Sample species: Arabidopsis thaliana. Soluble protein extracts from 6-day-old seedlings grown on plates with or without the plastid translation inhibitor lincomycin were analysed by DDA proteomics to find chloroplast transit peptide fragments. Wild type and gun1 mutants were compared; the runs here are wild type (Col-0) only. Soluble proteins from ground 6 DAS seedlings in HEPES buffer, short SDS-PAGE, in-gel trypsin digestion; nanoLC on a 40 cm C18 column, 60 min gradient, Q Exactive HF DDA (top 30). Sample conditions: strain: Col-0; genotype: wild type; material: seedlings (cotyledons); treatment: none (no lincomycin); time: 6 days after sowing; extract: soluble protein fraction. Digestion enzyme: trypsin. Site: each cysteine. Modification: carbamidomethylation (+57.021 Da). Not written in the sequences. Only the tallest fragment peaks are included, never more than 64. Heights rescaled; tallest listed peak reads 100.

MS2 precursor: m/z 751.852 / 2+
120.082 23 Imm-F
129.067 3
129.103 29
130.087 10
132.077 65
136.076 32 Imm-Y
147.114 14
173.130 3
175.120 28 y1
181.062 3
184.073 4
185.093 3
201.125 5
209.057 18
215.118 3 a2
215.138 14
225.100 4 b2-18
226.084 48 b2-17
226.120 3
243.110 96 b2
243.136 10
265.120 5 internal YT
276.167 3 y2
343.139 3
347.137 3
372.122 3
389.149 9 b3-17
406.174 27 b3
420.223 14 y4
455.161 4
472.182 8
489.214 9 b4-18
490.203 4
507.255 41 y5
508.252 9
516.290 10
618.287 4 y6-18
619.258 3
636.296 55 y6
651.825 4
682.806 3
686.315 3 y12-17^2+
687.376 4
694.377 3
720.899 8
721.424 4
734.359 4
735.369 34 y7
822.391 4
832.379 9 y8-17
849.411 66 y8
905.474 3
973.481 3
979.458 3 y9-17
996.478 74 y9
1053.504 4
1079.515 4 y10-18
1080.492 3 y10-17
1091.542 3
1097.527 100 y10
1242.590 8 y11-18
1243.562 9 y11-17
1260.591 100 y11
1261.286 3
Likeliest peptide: NQYTFNVESGSTR
Estimated probability: 0.99
Other contenders: none
Modified residues: none
Chemical formula: C63H95N19O24
Bond coverage: 10 of 12
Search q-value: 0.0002
Precursor neutral mass: 1501.689 Da